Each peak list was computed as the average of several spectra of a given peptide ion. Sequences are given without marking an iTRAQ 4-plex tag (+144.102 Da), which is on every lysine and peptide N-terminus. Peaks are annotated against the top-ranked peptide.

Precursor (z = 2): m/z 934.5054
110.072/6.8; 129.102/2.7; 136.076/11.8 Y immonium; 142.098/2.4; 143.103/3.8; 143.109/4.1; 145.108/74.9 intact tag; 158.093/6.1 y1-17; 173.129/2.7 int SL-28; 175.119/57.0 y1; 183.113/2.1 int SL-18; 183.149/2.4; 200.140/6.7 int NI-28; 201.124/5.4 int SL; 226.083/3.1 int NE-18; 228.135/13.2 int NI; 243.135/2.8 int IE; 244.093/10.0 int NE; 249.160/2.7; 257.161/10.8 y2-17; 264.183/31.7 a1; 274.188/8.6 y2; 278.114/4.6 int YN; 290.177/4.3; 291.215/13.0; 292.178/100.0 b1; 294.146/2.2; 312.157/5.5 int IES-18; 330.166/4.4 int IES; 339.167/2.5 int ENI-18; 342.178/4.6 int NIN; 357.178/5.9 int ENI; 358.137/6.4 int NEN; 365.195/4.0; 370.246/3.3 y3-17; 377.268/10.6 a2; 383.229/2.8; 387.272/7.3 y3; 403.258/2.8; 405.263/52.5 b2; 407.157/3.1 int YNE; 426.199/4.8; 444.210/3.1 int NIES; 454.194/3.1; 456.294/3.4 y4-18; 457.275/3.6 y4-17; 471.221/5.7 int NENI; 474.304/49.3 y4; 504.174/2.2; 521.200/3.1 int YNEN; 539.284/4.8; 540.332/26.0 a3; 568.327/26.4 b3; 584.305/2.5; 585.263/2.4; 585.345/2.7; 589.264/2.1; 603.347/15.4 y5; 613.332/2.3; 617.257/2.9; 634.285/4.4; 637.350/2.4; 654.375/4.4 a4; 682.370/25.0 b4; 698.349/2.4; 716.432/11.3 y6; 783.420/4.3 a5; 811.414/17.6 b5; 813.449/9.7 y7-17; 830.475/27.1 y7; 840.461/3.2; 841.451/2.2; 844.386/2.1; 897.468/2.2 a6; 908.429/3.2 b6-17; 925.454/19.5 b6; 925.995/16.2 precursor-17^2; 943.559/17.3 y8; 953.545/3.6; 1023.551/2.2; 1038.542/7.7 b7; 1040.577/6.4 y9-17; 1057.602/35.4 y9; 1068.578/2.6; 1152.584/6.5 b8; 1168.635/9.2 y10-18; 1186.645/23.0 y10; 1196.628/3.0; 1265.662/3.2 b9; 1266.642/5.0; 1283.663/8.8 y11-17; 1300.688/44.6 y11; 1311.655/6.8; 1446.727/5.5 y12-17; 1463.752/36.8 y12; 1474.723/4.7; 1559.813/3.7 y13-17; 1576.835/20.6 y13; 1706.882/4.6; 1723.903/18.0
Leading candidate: FLYNENINIESLVR
Confidence: almost certain, 99%
Mods: only the fixed ones
Explained intensity: 86%
Cleavages seen: 13 of 13

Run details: Material from Plasmodium falciparum was analysed. The technique used to fragment the peptides was HCD.